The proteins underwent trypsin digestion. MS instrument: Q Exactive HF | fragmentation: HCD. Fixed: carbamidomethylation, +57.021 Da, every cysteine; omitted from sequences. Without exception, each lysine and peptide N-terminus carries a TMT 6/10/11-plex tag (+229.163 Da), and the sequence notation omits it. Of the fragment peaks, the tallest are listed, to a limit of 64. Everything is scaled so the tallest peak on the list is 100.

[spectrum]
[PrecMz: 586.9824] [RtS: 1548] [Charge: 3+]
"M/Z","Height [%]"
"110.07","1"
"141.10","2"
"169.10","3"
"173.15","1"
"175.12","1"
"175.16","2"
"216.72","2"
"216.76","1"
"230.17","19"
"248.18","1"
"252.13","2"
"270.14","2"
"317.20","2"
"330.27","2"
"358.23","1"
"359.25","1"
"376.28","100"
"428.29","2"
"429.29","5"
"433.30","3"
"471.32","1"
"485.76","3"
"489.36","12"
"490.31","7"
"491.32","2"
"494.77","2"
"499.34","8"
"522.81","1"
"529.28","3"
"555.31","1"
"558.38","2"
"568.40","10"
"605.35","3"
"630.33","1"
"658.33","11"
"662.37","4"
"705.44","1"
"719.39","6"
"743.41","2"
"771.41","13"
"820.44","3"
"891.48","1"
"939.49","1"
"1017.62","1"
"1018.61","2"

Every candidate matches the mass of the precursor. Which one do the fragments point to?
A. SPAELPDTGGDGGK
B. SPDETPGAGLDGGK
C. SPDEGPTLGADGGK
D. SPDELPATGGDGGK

Answer: D

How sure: 99%
Labelled peaks: 141.10 is int. PA-CO | 169.10 is int. PA | 230.17 is tag ion | 252.13 is int. PAT-H2O | 270.14 is int. PAT | 317.20 is b1 | 359.25 is y1-NH3 | 376.28 is y1 | 433.30 is y2 | 485.76 is y9-H2O^2 | 494.77 is y9^2 | 529.28 is b3 | 605.35 is y4 | 630.33 is a4 | 658.33 is b4 | 662.37 is y5 | 719.39 is y6 | 771.41 is b5 | 820.44 is y7 | 891.48 is y8 | 939.49 is b7